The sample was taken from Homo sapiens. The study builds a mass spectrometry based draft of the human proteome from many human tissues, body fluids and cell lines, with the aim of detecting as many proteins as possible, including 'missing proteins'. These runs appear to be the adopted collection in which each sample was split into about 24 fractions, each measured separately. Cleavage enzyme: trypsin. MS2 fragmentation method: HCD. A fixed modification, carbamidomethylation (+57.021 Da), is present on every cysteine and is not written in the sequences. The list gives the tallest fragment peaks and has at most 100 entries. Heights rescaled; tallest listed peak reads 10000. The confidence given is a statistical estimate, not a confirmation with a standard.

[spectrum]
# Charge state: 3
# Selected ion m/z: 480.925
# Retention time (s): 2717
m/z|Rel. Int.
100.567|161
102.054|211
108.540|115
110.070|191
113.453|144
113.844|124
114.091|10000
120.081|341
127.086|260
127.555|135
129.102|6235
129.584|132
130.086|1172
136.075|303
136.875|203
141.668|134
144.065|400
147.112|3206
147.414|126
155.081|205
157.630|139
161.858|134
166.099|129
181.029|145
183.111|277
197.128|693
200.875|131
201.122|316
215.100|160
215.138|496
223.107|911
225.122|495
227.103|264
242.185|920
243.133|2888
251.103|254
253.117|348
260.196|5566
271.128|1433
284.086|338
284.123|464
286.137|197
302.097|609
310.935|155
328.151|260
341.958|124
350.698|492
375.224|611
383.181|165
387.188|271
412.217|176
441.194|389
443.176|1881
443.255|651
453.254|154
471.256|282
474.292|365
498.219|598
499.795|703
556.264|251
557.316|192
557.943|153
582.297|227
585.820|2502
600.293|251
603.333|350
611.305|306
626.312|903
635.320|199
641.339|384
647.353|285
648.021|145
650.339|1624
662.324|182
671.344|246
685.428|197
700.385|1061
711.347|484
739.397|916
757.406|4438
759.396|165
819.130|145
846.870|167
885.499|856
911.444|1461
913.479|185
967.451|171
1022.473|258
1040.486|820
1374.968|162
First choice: [Acetyl]-VEGDLKGPEVDIK
Est. probability: 50%
Close rivals: [Acetyl]-VEGDLKGPEVDLK [50%]
Leucine and isoleucine cannot be told apart here.
Precursor neutral mass: 1439.753 Da
Annotated peaks (first sequence): 102.054 [imm(E)], 114.091 [a1], 127.086 [internal GP-28], 129.102 [y1-18], 130.086 [y1-17], 147.112 [y1], 155.081 [internal GP], 215.100 [internal VD], 227.103 [internal PE], 242.185 [y2-18], 243.133 [a2], 253.117 [b2-18], 260.196 [y2], 271.128 [b2], 284.086 [internal EGD-18], 284.123 [internal GPE], 286.137 [internal GDL], 302.097 [internal EGD], 328.151 [b3], 350.698 [y6^2], 375.224 [y3], 412.217 [internal KGPE], 441.194 [internal PEVD], 443.176 [b4], 443.255 [y8^2], 474.292 [y4], 499.795 [y9^2], 556.264 [b5], 557.316 [y10^2], 585.820 [y11^2], 603.333 [y5], 641.339 [y12-18^2], 650.339 [y12^2], 700.385 [y6], 739.397 [y7-18], 757.406 [y7], 885.499 [y8]